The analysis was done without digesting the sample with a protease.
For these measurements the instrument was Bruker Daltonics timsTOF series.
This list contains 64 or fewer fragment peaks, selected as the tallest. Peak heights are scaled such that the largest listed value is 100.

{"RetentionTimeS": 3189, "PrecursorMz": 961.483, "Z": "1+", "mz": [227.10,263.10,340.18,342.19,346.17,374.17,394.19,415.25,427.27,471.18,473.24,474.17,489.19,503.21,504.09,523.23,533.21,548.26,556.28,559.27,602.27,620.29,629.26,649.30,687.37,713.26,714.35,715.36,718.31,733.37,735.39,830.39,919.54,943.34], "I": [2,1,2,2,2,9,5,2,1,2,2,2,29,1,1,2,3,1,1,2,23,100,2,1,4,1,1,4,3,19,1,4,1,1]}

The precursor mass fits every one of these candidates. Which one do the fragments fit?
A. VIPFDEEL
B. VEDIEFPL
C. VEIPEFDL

Selected: C, VEIPEFDL. The b and y ions that match come to 1 for A, 2 for B and 7 for C.

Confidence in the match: 99%
Ions assigned:
m/z 394.19: y3+
m/z 523.23: y4+
m/z 620.29: y5+
m/z 733.37: y6+
m/z 342.19: b3+
m/z 715.36: b6+
m/z 830.39: b7+
m/z 602.27: y5-H2O+
m/z 687.37: a6+
m/z 227.10: internal-PE
m/z 263.10: internal-FD
m/z 340.18: internal-EIP
m/z 374.17: internal-PEF
m/z 489.19: internal-PEFD